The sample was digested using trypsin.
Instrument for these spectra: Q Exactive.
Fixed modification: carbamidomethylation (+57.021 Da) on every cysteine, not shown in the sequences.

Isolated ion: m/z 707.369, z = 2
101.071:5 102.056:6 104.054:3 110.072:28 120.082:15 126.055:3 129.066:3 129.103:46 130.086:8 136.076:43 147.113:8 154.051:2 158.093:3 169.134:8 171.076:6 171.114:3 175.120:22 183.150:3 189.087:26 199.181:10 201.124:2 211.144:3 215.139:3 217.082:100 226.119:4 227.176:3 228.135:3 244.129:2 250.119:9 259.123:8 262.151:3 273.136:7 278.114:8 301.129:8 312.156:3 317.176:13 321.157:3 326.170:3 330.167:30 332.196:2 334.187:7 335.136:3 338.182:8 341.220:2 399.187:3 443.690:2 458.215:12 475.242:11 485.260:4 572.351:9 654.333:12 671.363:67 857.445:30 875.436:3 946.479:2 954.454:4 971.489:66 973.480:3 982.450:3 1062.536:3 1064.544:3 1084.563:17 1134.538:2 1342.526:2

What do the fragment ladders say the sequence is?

The 2+ precursor ion, m/z 707.369, has neutral mass 1412.723 Da.

Start at 19.018 (water plus a proton) and follow the y series from the C-terminus:
y1 175.120: +156.102 = R
y2 338.182: +163.062 = Y
y3 475.242: +137.060 = H
y5 671.363: +196.121 = maybe P + V; order not shown
y6 857.445: +186.082 = W
y7 971.489: +114.044 = N
y8 1084.563: +113.074 = L/I
Between the last y ion and the whole peptide (MH+): 329.17 = a gap that this step does not resolve

b series from the N-terminal end, starting value H+ (1.007):
b2 217.082: +216.075 = maybe D + T, or E + S; order not shown
b3 330.167: +113.085 = L/I

From these steps alone: <216.075>LLNW<196.121>HYR. L = Leu or Ile.

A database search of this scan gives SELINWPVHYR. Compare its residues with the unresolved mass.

SE weighs 216.075, for the gap of 216.075.
PV weighs 196.121, for the gap of 196.121.
Whole peptide: calculated 1412.720 Da, measured 1412.723.

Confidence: 0.99
Peak identities: 102.056 = imm(E), 110.072 = imm(H), 136.076 = imm(Y), 158.093 = y1-NH3, 175.120 = y1, 189.087 = a2, 199.181 = internal LI-CO, 217.082 = b2, 227.176 = internal LI, 228.135 = internal IN, 273.136 = internal NW-CO, 301.129 = internal NW, 312.156 = b3-H2O, 321.157 = y2-NH3, 330.167 = b3, 334.187 = internal PVH, 338.182 = y2, 341.220 = internal LIN, 458.215 = y3-NH3, 475.242 = y3, 654.333 = y5-NH3, 671.363 = y5, 857.445 = y6, 954.454 = y7-NH3, 971.489 = y7, 1084.563 = y8
Probable second peptide in the scan: NYGMAGMDGNLIR (2+, m/z 706.33): 278.114 = b2, 335.136 = b3, 572.351 = y5, 875.436 = y8, 946.479 = y9, 1134.538 = y11